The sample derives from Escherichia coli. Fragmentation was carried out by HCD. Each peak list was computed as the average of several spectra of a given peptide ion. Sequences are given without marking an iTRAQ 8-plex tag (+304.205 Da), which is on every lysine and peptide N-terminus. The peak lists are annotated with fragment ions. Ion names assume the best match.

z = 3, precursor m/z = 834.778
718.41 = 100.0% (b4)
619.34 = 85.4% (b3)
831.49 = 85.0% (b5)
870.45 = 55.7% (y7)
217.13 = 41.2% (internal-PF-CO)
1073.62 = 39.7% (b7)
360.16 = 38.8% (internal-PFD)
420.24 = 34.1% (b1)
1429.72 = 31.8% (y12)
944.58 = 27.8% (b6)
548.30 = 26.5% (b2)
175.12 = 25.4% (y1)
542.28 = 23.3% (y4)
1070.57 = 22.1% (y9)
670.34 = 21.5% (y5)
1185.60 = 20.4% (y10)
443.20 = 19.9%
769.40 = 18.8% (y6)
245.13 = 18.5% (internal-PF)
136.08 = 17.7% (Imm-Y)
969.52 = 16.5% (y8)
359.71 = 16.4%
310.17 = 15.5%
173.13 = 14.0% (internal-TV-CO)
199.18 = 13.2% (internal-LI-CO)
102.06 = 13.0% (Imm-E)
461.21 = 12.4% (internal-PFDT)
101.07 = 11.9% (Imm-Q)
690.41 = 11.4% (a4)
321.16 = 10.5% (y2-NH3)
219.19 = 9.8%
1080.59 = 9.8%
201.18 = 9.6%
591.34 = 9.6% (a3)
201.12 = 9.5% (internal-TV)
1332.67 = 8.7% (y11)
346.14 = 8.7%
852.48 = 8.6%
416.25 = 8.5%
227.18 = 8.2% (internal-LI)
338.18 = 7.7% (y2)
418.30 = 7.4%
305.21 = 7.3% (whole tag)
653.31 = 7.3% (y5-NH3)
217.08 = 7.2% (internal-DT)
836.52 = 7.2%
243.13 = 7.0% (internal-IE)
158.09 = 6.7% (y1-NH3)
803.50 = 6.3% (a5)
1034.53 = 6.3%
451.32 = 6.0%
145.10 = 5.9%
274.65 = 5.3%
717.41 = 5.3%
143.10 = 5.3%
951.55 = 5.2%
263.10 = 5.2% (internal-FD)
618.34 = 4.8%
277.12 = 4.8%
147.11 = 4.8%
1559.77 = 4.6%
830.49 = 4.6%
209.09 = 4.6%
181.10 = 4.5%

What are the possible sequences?
DQAVLIEPFDTVTVQGFYR - 99%

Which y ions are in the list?
y1, y2, y4, y5, y6, y7, y8, y9, y10, y11 and y12.